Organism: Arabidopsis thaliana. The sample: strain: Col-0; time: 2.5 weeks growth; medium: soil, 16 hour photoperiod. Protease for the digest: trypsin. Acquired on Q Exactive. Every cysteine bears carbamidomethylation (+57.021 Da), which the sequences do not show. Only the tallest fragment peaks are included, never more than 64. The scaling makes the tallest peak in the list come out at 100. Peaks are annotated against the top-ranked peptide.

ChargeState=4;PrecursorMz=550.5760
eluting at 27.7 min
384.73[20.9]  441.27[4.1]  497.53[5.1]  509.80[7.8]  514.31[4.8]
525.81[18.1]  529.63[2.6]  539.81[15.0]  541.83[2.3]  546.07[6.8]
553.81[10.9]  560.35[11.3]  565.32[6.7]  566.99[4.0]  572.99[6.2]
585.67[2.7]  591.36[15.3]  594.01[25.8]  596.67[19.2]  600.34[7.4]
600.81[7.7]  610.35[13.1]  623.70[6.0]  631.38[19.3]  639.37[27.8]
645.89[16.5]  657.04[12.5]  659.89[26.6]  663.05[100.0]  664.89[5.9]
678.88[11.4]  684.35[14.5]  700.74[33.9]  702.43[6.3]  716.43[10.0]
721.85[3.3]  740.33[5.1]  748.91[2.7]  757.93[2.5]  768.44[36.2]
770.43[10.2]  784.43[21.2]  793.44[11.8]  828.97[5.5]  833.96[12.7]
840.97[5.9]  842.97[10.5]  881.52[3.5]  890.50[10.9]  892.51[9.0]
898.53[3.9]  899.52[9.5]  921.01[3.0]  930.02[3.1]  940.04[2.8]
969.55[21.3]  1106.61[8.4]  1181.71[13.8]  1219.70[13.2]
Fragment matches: y6 = 560.35; y7 +A = 631.38; y8 +H = 768.44; y8 2+ = 384.73; y9 +I = 881.52; y9 2+ = 441.27; y10 2+ +H = 509.80; y17 3+ = 572.99; y18 3+ +A = 596.67; y19 3+ +K = 639.37; y20 3+ +A = 663.05; y21 3+ +L = 700.74; y21 4+ = 525.81; b12 = 1181.71; b12 2+ = 591.36; b13 2+ +H = 659.89; b14 2+ +I = 716.43; b18 2+ = 899.52; y16-H2O 2+ = 793.44; b18-H2O 2+ = 890.50; b19-H2O 2+ = 940.04; p-H2O 4+ = 546.07
Plausible peptides:
#1 VLAKALRLSGGDHIHAGTVVGK - 99%
Mods: none; Molecular formula: C97H167N31O27; Precursor error: +4.6 ppm; Explained intensity: 56%; Bonds covered: 11 of 21; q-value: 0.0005; From protein: Ribulose bisphosphate carboxylase large chain (rbcL, O03042); Protein's organism: Arabidopsis thaliana